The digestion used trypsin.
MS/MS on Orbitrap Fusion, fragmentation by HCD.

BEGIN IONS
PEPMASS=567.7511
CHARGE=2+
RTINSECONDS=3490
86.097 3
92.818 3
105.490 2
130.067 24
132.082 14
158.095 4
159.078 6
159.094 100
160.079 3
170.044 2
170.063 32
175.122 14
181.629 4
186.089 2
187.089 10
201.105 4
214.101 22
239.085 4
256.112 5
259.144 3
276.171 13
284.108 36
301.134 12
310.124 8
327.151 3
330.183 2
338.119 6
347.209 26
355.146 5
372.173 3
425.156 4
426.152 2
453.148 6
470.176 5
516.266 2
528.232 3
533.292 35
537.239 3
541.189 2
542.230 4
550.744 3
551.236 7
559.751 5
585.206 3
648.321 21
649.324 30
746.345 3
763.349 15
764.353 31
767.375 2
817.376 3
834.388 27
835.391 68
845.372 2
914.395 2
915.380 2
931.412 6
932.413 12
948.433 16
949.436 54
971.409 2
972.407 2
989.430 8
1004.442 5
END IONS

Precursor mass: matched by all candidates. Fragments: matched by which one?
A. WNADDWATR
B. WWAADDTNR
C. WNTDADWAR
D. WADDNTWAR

WNADDWATR, labeled A. The b and y ion matches total 10 for A, 2 for B, 4 for C and 3 for D.

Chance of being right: 0.99
Assignments: immonium W at 159.094 | b2-17 at 284.108 | y4 at 533.292 | y7 at 834.388 | y3 at 347.209 | y5 at 648.321 | y8 at 948.433 | y6 at 763.349 | y1 at 175.122 | y2 at 276.171 | b2 at 301.134 | y8-17 at 931.412 | b4-17 at 470.176 | b3-17 at 355.146 | y1-17 at 158.095 | b5-17 at 585.206 | y2-17 at 259.144 | b3 at 372.173 | y3-17 at 330.183 | y4-17 at 516.266 | int NA at 186.089